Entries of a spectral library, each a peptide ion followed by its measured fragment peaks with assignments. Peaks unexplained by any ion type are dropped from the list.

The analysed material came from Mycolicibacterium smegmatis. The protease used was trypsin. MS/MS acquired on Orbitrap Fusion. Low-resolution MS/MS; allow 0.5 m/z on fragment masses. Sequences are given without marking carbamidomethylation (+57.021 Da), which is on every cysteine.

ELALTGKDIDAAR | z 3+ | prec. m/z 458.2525
157.13 55.7 (y_1-H2O)
175.15 97.2 (y_1)
215.14 80.4 (a_2)
243.19 20.7 (b_2)
317.21 78.6 (y_3)
386.18 21.3 (y_7-NH3++ or y_7-H2O++)
394.99 47.9 (y_7++)
423.23 25.6 (y_8++)
432.21 40.5 (y_4)
473.85 68.4 (y_9++)
545.33 80.0 (y_5)
566.06 23.4 (y_11++)
660.34 100.0 (y_6)
661.40 37.3 (y_6 M+1)
845.45 23.5 (y_8)
Assignment confidence: confident